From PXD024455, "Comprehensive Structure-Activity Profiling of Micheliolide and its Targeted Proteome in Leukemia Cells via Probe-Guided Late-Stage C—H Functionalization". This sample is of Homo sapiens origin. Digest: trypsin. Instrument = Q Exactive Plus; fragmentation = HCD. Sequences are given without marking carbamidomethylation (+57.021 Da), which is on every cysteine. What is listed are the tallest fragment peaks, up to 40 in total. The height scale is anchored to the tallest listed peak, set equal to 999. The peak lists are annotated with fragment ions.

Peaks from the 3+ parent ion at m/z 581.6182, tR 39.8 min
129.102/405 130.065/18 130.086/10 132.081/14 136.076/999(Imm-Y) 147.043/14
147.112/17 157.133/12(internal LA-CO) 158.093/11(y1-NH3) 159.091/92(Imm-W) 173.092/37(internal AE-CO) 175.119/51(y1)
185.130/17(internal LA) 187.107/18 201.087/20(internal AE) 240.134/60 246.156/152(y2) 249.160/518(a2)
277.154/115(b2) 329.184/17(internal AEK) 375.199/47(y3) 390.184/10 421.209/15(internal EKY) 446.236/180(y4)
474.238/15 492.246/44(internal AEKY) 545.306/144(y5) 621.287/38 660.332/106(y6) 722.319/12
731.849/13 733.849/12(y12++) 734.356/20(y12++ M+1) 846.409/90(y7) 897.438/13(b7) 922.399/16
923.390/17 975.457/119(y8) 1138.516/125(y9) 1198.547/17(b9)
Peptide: YLAEKYEWDVAEAR
Match probability: 99%
Alternatives: n/a
Modified residues: none
Elemental formula: C80H115N19O25
Calculated mass: 1741.8312 Da
Share of listed intensity explained: 81%
Backbone bonds with an ion: 10 of 13
Source protein: Elongation factor 2 (EEF2, P13639)
Location: 634-647
Organism: Homo sapiens